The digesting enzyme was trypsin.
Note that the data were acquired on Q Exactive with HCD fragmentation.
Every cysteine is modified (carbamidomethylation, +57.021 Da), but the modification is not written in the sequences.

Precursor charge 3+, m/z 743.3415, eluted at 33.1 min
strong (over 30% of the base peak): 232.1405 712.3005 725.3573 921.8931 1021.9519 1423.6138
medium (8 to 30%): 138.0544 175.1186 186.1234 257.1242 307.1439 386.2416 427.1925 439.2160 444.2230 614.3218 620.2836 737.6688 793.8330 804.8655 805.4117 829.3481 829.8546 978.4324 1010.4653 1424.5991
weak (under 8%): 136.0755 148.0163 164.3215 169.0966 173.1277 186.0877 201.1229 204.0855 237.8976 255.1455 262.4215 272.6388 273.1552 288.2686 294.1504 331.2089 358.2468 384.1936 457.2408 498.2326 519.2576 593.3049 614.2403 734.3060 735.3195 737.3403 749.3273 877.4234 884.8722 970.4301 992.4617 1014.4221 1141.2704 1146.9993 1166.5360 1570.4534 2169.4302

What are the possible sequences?
GKSLGQAYPCSSDKECEVGR
Confidence: confident, 99%
Not ruled out: none

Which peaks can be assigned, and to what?
136.0755 = immonium Y | 169.0966 = b(2)-NH3 | 173.1277 = internal-SL-CO | 175.1186 = y(1) | 186.0877 = internal-GQ | 186.1234 = b(2) | 201.1229 = internal-SL | 232.1405 = y(2) | 255.1455 = b(3)-H2O | 257.1242 = internal-GQA | 273.1552 = b(3) | 331.2089 = y(3) | 358.2468 = a(4) | 386.2416 = b(4) | 439.2160 = y(7)^2 | 620.2836 = y(5) | 712.3005 = y(12)^2 | 737.3403 = prec-H2O^3 | 737.6688 = prec-NH3^3 | 749.3273 = y(6) | 793.8330 = y(13)^2 | 804.8655 = b(15)^2 | 805.4117 = b(8) | 829.3481 = y(14)^2 | 829.8546 = y(14)^2 iso1 | 877.4234 = y(7) | 884.8722 = b(16)^2 | 921.8931 = y(16)^2 | 978.4324 = y(17)^2 | 992.4617 = y(8) | 1021.9519 = y(18)^2 | 1423.6138 = y(12)

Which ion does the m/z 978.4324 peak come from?
You are looking at y(17)^2 at m/z 978.4324, which corresponds to the last 17 residues (LGQAYPCSSDKECEVGR), charge 2+.

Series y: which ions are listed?
y1, y2, y3, y5, y6, y7, y8, y12, y13, y14, y16, y17 and y18.